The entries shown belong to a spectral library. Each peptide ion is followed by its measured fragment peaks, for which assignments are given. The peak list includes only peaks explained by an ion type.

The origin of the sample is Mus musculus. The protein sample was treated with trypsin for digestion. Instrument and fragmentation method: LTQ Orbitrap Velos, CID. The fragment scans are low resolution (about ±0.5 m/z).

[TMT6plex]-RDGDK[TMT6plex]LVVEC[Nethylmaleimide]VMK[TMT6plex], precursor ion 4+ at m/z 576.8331
• 251.25:77 <b2++>
• 337.17:123 <b4++>
• 376.26:464 <y1>
• 377.27:98 <y1 13C>
• 415.13:228 <b7+++>
• 482.43:64 <y5++>
• 491.07:833 <b9+++>
• 507.30:1000 <y2>
• 508.30:232 <y2 13C>
• 567.11:792 <b10+++>
• 600.22:853 <b11+++>
• 606.32:270 <y3>
• 607.40:73 <y3 13C>
• 621.98:146 <b7++>
• 643.90:460 <b12+++>
• 671.30:103 <b8++>
• 736.16:192 <b9++>
• 816.62:96 <y9++>
• 834.37:146 <y4>
• 835.32:64 <y4 13C>
• 899.72:222 <b11++>
• 902.69:93 <y11++>
• 963.37:75 <y5>
Conf.: 99%

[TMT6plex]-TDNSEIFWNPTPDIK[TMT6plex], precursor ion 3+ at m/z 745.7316
• 351.42:449 <y4++>
• 376.25:422 <y1>
• 450.45:690 <y6++>
• 507.46:280 <y7++>
• 518.83:199 <b7++>
• 600.55:292 <y8++>
• 612.02:682 <b8++>
• 668.98:265 <b9++>
• 673.96:152 <y9++>
• 701.46:764 <y4>
• 702.42:404 <y4 13C>
• 717.30:135 <b10++>
• 721.47:167 <y10-H2O++>
• 768.11:288 <b11++>
• 802.58:134 <y5>
• 872.42:145 <b6-NH3>
• 889.39:503 <b6>
• 890.36:256 <b6 13C>
• 899.51:1000 <y6>
• 900.56:646 <y6 13C>
• 930.73:714 <b14++>
• 1013.47:201 <y7>
• 1014.61:162 <y7 13C>
• 1036.46:834 <b7>
• 1037.51:501 <b7 13C>
• 1222.52:237 <b8>
• 1336.50:458 <b9>
Conf.: 99%

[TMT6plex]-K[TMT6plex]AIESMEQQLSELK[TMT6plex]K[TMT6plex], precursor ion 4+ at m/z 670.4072
• 376.35:417 <y1>
• 386.35:343 <b3++>
• 450.83:446 <b4++>
• 494.37:491 <b5++>
• 532.09:809 <y5++>
• 559.85:591 <b6++>
• 587.46:364 <b1>
• 588.47:992 <y6++>
• 624.38:1000 <b7++>
• 652.33:861 <y7++>
• 658.34:746 <b2>
• 688.50:574 <b8++>
• 716.54:577 <y8++ or y2-NH3>
• 752.44:996 <b9++>
• 781.02:386 <y9++>
• 809.09:337 <b10++>
• 890.22:692 <y11++>
Conf.: 99%

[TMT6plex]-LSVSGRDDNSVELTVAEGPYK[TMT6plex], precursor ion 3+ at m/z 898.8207
• 376.30:96 <y1>
• 473.05:119 <b7++>
• 530.59:245 <b8++>
• 636.44:244 <y3>
• 693.37:727 <y4>
• 694.53:260 <y4 13C>
• 745.02:440 <b12++>
• 801.59:304 <b13++>
• 805.51:65 <y5-NH3>
• 822.48:315 <y5>
• 823.38:133 <y5 13C>
• 852.08:494 <b14++>
• 893.42:120 <y6>
• 937.21:640 <b16++>
• 992.58:151 <y7>
• 993.53:96 <y7 13C>
• 1001.72:1000 <b17++>
• 1030.29:656 <b18++>
• 1059.55:94 <b8>
• 1093.55:77 <y8>
• 1156.74:79 <b9-NH3>
• 1260.73:91 <b10>
Conf.: 99%

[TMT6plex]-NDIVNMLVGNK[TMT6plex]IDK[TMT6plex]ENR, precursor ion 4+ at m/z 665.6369
• 289.19:165 <y2>
• 388.38:469 <y4++>
• 459.14:384 <b2>
• 460.22:78 <b2 13C>
• 511.42:69 <y9+++>
• 572.33:293 <b3>
• 573.33:118 <b3 13C>
• 582.22:141 <y11+++>
• 625.91:112 <y12+++>
• 671.38:106 <b4>
• 696.99:105 <y14+++>
• 734.63:249 <y15+++>
• 737.84:97 <y8++>
• 758.49:143 <y4-NH3>
• 766.40:368 <y9++>
• 772.88:71 <y16+++>
• 775.44:86 <y4>
• 785.51:534 <b5>
• 786.47:263 <b5 13C>
• 791.40:922 <b15+++>
• 816.27:1000 <y10++>
• 829.23:559 <b11++>
• 872.74:395 <y11++>
• 916.43:264 <b6>
• 917.45:129 <b6 13C>
• 938.28:194 <y12++>
• 943.30:663 <b13++>
• 995.32:262 <y13++>
• 1029.44:73 <b7>
• 1044.84:66 <y14++>
Conf.: 99%